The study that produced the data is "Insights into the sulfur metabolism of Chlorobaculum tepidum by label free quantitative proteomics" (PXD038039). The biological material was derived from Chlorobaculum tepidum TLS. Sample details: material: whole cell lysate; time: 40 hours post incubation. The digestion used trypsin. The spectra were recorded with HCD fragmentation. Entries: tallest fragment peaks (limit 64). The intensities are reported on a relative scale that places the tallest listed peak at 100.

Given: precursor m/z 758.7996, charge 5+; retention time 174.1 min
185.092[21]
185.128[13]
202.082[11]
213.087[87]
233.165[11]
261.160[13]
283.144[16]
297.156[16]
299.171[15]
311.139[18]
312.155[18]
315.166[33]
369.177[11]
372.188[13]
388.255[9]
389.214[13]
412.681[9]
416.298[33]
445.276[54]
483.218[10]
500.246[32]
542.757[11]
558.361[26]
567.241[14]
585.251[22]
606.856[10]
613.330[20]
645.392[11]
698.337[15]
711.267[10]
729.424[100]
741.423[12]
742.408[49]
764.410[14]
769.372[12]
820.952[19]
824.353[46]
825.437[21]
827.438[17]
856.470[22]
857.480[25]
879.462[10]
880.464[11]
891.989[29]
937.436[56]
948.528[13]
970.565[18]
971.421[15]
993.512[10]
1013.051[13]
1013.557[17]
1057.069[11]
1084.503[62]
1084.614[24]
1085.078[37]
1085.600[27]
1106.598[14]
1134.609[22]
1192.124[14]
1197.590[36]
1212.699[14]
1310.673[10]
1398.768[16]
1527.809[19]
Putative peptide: LSHQDQDLFLLPDVGSEIAAIEADKNLQPTDKIR (prob. 0.99)
Mods: none | Molecular formula: C166H269N45O56 | Monoisotopic mass: 3788.9585 Da | Precursor mass error: +0.8 ppm | Backbone bonds with an ion: 21 of 33 | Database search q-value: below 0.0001 | Protein match: Protein translocase subunit SecA (secA, Q8KD18) | Organism: Chlorobaculum tepidum | Neutral mass: 3788.962 Da | Residues whose order the peaks leave open: L1-D7, G15-S16, A23-D24, P29-D31, K32-R34
Fragment matches:
185.092[21] int PD-CO
185.128[13] int IA
202.082[11] unassigned
213.087[87] int PD
233.165[11] int LF-CO
261.160[13] int LF
283.144[16] unassigned
297.156[16] unassigned
299.171[15] unassigned
311.139[18] unassigned
312.155[18] int PDV
315.166[33] int ADK
369.177[11] int PDVG
372.188[13] unassigned
388.255[9] unassigned
389.214[13] unassigned
412.681[9] b7(2+)
416.298[33] y3
445.276[54] unassigned
483.218[10] unassigned
500.246[32] unassigned
542.757[11] b9(2+)
558.361[26] unassigned
567.241[14] unassigned
585.251[22] int PDVGSE
606.856[10] y10(2+)
613.330[20] unassigned
645.392[11] unassigned
698.337[15] unassigned
711.267[10] unassigned
729.424[100] y6
741.423[12] unassigned
742.408[49] unassigned
764.410[14] y13(2+)
769.372[12] unassigned
820.952[19] y14(2+)
824.353[46] b7
825.437[21] unassigned
827.438[17] y23(3+)
856.470[22] y15(2+)
857.480[25] y7
879.462[10] unassigned
880.464[11] unassigned
891.989[29] y16(2+)
937.436[56] b8
948.528[13] y17(2+)
970.565[18] y8
971.421[15] unassigned
993.512[10] unassigned
1013.051[13] y18(2+)
1013.557[17] y18(2+) isotope
1057.069[11] unassigned
1084.503[62] b9
1084.614[24] y9
1085.078[37] y20(2+)
1085.600[27] unassigned
1106.598[14] unassigned
1134.609[22] y21(2+)
1192.124[14] y22(2+)
1197.590[36] b10
1212.699[14] y10
1310.673[10] b11
1398.768[16] y12
1527.809[19] y13